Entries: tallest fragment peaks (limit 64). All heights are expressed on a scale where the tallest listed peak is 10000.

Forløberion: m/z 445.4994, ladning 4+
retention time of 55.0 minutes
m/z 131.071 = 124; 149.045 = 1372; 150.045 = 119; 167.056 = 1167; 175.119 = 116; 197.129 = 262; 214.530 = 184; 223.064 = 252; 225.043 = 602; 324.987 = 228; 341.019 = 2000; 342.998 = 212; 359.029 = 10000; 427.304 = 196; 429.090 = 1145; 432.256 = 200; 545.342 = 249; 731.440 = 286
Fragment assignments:
mz,ion
175.119,y1
432.256,y3
545.342,y4
731.440,y6
Sequence: QLEEAHNLISVLEKR (confidence 90%)
Modified residues: none
Molecular formula: C77H131N23O25
Monoisotopic mass: 1777.9686 Da
Matched intensity: 5%
Protein: Merozoite surface protein 1 (MSP1, Q8I0U8)
Position in protein: 306-320

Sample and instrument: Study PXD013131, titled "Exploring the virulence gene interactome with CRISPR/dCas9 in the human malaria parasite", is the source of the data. Biological source: Plasmodium falciparum 3D7. Experimental condition: strain: 3D7. Proteolysis: trypsin. Note that the data were acquired on Q Exactive HF-X with HCD fragmentation.